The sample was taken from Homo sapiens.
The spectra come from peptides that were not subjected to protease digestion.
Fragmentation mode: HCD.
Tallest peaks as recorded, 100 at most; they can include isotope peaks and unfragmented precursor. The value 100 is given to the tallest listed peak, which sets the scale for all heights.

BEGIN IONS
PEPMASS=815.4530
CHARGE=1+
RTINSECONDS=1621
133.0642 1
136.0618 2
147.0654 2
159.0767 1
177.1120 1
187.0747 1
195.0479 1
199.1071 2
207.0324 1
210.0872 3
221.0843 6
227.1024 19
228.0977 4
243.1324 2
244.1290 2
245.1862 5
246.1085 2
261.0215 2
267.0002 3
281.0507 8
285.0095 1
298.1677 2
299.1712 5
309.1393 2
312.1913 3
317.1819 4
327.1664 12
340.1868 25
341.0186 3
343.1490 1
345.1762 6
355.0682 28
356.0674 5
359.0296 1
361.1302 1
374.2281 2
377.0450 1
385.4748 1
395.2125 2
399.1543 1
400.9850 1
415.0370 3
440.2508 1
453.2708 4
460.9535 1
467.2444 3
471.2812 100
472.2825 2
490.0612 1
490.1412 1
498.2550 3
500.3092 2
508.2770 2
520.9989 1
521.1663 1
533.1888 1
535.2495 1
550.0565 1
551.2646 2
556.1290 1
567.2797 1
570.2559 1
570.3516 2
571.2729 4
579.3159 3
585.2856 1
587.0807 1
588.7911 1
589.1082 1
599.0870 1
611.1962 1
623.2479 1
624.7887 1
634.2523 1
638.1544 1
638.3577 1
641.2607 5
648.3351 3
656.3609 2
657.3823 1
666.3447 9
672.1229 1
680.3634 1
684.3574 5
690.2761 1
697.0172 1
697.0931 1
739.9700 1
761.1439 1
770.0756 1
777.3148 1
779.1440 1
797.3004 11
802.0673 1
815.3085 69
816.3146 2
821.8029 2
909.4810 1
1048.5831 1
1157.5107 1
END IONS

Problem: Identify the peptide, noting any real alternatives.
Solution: ASSVPEIL (high)

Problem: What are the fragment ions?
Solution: 245.1862: y2, 374.2281: y3, 471.2812: y4, 570.3516: y5, 657.3823: y6, 159.0767: b2, 246.1085: b3, 345.1762: b4, 571.2729: b6, 684.3574: b7, 453.2708: y4-18, 327.1664: b4-18, 666.3447: b7-18, 317.1819: a4, 656.3609: a7, 199.1071: internal PE-28, 227.1024: internal PE, 243.1324: internal EI, 340.1868: internal PEI, 472.2825: y4 13C

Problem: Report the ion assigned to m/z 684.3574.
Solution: The peak at m/z 684.3574 is b7: the first 7 residues (ASSVPEI), charge 1+.

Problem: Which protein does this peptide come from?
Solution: Lysosomal alpha-glucosidase (GAA, P10253), residues 625 to 632.